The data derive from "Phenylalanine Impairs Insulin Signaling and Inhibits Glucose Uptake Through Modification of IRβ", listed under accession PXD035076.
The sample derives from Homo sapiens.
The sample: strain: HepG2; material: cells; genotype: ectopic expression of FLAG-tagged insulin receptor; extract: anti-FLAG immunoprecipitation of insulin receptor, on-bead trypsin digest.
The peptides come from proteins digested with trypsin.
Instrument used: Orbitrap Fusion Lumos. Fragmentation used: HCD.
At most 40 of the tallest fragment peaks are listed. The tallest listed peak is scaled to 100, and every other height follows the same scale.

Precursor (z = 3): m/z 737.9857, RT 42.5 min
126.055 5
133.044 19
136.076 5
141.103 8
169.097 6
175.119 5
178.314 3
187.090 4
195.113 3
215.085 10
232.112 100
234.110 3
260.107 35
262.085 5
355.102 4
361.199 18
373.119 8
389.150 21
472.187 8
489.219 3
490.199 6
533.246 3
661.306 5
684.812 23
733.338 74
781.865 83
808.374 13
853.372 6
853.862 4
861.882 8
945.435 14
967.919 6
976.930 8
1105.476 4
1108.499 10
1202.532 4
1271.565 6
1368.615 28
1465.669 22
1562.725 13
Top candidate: C(cam)VETC(cam)PPPYYHFQD(cam)WR (90%)
PTMs: carbamidomethylation on C1, carbamidomethylation on C5 and carbamidomethylation on D14 | Elemental formula: C100H134N26O28S2 | Calculated monoisotopic mass: 2210.9302 Da | Precursor mass error: +2.3 ppm | Intensity explained: 89% | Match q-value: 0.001 | Order not shown by the fragments: C1-V2
Identified fragments: 175.119 = y1; 361.199 = y2; 533.246 = y3; 661.306 = y4; 808.374 = y5; 945.435 = y6; 1108.499 = y7; 1271.565 = y8; 1368.615 = y9; 684.812 = y9++; 1465.669 = y10; 733.338 = y10++; 1562.725 = y11; 781.865 = y11++; 861.882 = y12++; 976.930 = y14++; 260.107 = b2; 389.150 = b3; 490.199 = b4; 853.372 = y12-NH3++; 967.919 = y14-H2O++; 472.187 = b4-H2O; 133.044 = a1; 232.112 = a2; 195.113 = int PP; 262.085 = int TC(cam); 136.076 = immonium Y